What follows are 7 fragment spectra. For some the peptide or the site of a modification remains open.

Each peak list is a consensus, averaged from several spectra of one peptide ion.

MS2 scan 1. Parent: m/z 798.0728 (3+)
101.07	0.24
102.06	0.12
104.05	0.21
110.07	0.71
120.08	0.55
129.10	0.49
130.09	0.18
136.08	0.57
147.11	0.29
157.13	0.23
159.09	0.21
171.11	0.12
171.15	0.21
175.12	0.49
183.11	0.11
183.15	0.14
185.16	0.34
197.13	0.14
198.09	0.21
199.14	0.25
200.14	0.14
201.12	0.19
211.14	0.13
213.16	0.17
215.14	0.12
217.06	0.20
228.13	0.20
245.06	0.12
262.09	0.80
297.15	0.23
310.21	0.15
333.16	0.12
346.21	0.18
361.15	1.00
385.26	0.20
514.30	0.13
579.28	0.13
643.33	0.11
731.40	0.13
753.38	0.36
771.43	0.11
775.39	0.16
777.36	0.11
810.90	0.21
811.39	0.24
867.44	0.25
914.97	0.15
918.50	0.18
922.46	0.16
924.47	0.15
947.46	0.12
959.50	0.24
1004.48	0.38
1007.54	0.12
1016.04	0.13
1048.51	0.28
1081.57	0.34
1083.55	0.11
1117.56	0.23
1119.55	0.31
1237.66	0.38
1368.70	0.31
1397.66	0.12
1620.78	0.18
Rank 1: M(+15.99)N(+0.98)VIAILN(+0.98)HMGVYFKEEPIR
P(correct): 0.99
Theoretical neutral mass: 2391.1967 Da | Intensity explained: 48%
Peak identities: Imm-H at 110.07 | Imm-Y at 136.08 | Imm-F at 120.08 | y(1) at 175.12 | b(17)++ at 1004.48 | y(10) at 1237.66 | y(12)++ at 753.38 | internal VI-CO at 185.16 | y(8) at 1081.57 | y(11) at 1368.70 | y(14)++ at 867.44 | b(14)++ at 811.39 | y(16)++ at 959.50 | y(13)++ at 810.90 | Imm-M at 104.05 | y(3) at 385.26 | y(7) at 918.50 | y(13) at 1620.78 | internal VI at 213.16 | y(15)-H2O++ at 914.97 | internal PI-CO at 183.15 | internal PI at 211.14 | y(4) at 514.30 | y(17)++ at 1016.04 | Imm-E at 102.06 | b(2)-H2O at 245.06 | y(17)-NH3++ at 1007.54 | y(5) at 643.33 | y(6) at 771.43

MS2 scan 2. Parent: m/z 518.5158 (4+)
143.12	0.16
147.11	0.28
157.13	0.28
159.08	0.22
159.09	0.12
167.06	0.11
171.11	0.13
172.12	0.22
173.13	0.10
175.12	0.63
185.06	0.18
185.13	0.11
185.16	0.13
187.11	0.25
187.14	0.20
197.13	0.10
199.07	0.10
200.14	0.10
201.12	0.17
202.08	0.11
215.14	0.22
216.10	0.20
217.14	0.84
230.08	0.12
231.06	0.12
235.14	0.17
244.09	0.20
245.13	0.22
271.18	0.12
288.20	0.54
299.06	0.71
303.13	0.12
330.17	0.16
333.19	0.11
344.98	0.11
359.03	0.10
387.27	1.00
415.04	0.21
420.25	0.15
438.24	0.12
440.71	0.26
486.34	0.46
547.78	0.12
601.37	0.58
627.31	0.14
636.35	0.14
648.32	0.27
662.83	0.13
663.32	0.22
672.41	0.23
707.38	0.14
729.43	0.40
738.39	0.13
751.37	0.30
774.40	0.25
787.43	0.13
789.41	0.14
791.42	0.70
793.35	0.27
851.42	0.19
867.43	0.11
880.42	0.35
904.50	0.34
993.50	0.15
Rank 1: NEDEVRKEN(+0.98)NLGADVVLR
P(correct): 0.40
Close rivals: NEDEVRKENN(+0.98)LGADVVLR, 0.35; N(+0.98)EDEVRKENNLGADVVLR, 0.10
Positional isomers that this scan does not fully resolve.
Peak identities (first sequence): y(3) at 387.27 | y(1) at 175.12 | y(5) at 601.37 | y(2) at 288.20 | y(4) at 486.34 | y(7) at 729.43 | b(14)++ at 793.35 | y(6) at 672.41 | b(2) at 244.09 | a(2) at 216.10 | y(2)-NH3 at 271.18

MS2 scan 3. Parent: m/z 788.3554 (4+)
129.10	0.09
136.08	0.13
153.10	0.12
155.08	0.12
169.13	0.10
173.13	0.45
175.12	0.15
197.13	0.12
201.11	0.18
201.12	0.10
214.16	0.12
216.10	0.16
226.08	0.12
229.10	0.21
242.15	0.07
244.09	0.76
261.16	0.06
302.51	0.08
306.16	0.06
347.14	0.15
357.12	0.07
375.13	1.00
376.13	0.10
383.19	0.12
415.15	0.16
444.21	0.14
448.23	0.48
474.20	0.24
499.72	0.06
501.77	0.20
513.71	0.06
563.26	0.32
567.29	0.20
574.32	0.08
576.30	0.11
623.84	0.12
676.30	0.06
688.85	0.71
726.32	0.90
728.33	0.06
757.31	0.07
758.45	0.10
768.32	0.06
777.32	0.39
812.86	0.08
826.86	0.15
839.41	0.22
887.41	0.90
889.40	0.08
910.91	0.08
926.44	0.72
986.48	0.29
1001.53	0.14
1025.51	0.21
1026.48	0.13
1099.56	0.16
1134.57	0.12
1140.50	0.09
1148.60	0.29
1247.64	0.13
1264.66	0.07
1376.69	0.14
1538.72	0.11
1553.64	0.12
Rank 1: NEMVPGVEGGMTC(+57.02)HLPDSDVVSIYDAAMR
P(correct): 0.90
Theoretical neutral mass: 3149.3926 Da | Intensity explained: 53%
Peak identities: b(3) at 375.13 | y(6) at 726.32 | b(2) at 244.09 | y(8) at 926.44 | y(4) at 448.23 | internal SI-CO at 173.13 | y(5) at 563.26 | b(4) at 474.20 | y(7) at 839.41 | y(9) at 1025.51 | internal PDSD at 415.15 | a(2) at 216.10 | a(3) at 347.14 | y(1) at 175.12 | Imm-Y at 136.08 | b(2)-H2O at 226.08 | internal PGVE at 383.19 | internal VP at 197.13 | internal PG at 155.08 | y(14) at 1538.72 | b(3) isotope at 376.13 | internal SI at 201.12 | internal VP-CO at 169.13 | b(3)-H2O at 357.12 | y(2) at 306.16

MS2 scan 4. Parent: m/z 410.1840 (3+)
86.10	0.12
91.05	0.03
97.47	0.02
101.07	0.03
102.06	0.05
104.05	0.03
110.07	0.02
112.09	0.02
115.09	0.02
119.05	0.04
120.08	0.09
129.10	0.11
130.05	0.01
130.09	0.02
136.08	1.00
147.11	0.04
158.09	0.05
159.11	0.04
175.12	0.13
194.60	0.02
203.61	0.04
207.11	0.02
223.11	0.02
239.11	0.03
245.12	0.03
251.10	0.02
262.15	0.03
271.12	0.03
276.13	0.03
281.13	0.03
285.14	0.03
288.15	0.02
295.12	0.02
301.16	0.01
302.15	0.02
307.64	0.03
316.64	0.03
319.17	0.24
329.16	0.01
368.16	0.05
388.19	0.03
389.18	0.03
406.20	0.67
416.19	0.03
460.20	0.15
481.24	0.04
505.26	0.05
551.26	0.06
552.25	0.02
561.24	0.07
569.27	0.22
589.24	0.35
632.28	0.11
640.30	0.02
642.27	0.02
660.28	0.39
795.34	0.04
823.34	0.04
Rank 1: MRGDEAYSGSR
P(correct): 0.99
Theoretical neutral mass: 1227.5302 Da | Intensity explained: 82%
Peak identities: Imm-Y at 136.08 | y(4) at 406.20 | b(6) at 660.28 | b(5) at 589.24 | y(3) at 319.17 | y(5) at 569.27 | b(4) at 460.20 | y(1) at 175.12 | a(6) at 632.28 | a(5) at 561.24 | y(5)-H2O at 551.26 | Imm-E at 102.06 | y(1)-NH3 at 158.09 | y(4)++ at 203.61 | b(7) at 823.34 | a(7) at 795.34 | y(2) at 262.15 | y(4)-NH3 at 389.18 | y(4)-H2O at 388.19 | Imm-M at 104.05 | y(2)-NH3 at 245.12 | b(2)-NH3 at 271.12 | y(5)++ at 285.14 | y(5)-H2O++ at 276.13 | internal YS-CO at 223.11 | y(3)-NH3 at 302.15 | b(5)++ at 295.12 | Imm-R-NH3 at 112.09 | y(4)-H2O++ at 194.60 | internal YS at 251.10 | b(2) at 288.15 | y(6) at 640.30 | y(5)-H2O isotope at 552.25 | b(6)-H2O at 642.27 | internal RGD at 329.16 | y(3)-H2O at 301.16

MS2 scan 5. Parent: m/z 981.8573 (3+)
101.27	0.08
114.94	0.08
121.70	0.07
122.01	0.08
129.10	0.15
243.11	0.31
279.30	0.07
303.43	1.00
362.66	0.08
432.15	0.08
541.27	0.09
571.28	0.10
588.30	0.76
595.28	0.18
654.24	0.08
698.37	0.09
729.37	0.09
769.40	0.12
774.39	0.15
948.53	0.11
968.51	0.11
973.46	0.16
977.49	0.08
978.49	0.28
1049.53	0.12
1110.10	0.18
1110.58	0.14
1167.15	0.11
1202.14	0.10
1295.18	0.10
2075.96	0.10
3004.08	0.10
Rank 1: NGALNAAIVGQPAYKIAELAGFSVPENTK
P(correct): 0.90
Theoretical neutral mass: 2942.5502 Da | Intensity explained: 50%
Peak identities: y(5) at 588.30 | b(3) at 243.11 | y(9) at 978.49 | b(7)-NH3 at 595.28 | y(21)++ at 1110.10 | y(7) at 774.39 | y(1)-H2O at 129.10 | y(21)++ isotope at 1110.58 | y(10) at 1049.53 | y(23)++ at 1202.14 | y(5)-NH3 at 571.28 | b(6) at 541.27 | y(14)-H2O++ at 729.37

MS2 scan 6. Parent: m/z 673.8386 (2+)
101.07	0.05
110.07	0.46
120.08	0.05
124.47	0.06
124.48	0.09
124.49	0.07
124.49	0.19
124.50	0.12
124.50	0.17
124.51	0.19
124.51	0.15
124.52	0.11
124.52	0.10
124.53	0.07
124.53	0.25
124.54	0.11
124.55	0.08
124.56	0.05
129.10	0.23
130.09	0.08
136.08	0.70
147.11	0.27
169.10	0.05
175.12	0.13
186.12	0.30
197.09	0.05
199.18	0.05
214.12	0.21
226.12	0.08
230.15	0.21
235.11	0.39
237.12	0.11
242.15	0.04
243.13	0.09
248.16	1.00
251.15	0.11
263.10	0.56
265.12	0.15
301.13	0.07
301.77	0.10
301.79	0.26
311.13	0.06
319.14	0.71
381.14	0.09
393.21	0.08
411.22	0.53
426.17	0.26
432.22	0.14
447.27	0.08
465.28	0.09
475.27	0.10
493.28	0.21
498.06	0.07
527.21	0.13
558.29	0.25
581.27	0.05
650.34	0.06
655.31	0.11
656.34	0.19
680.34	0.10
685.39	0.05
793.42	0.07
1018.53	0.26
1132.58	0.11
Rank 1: NVN(+0.98)PQIVENYR
P(correct): 0.90
Close rivals: N(+0.98)VNPQIVENYR, 0.10
Positional isomers that this scan does not fully resolve.
Theoretical neutral mass: 1345.6626 Da | Intensity explained: 17%
Peak identities (first sequence): Imm-Y at 136.08 | a(2) at 186.12 | y(8) at 1018.53 | b(2) at 214.12 | y(1) at 175.12 | y(5) at 680.34 | y(6) at 793.42 | b(3)-H2O at 311.13 | y(4) at 581.27 | Imm-Q at 101.07 | b(2)-NH3 at 197.09

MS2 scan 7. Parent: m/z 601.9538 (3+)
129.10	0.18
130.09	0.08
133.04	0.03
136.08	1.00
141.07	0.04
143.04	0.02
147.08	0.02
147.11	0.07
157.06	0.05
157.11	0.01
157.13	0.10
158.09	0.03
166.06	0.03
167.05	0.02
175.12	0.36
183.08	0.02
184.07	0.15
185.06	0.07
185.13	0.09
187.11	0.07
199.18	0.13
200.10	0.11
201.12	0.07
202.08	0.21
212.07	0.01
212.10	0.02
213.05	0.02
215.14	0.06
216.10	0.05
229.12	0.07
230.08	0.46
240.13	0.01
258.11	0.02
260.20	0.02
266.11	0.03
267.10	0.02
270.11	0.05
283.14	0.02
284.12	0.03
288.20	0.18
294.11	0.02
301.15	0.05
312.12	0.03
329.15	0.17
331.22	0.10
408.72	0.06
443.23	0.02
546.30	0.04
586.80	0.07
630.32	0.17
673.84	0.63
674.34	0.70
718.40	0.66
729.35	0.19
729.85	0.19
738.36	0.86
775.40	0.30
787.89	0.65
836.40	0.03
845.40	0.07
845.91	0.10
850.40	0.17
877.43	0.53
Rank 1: NDVESSVQEENLERR
P(correct): 0.99
Theoretical neutral mass: 1802.8395 Da | Intensity explained: 55%
Peak identities: y(12)++ at 738.36 | y(11)++ isotope at 674.34 | y(13)++ at 787.89 | y(11)++ at 673.84 | b(2) at 230.08 | y(1) at 175.12 | a(2) at 202.08 | y(12)-H2O++ isotope at 729.85 | y(12)-H2O++ at 729.35 | y(10)++ at 630.32 | b(3) at 329.15 | y(14)++ isotope at 845.91 | y(2) at 331.22 | internal VE-CO at 201.12 | internal VE at 229.12 | y(14)++ at 845.40 | y(9)++ at 586.80 | internal SV at 187.11 | y(6)++ at 408.72 | a(3) at 301.15 | y(14)-H2O++ at 836.40 | b(3)-NH3 at 312.12 | y(1)-NH3 at 158.09 | b(2)-NH3 at 213.05 | internal QE at 258.11 | y(3)-NH3 at 443.23 | b(2)-H2O at 212.07 | y(1)-H2O at 157.11

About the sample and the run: Sampled organism(s): Escherichia coli. Which fragmentation method? HCD.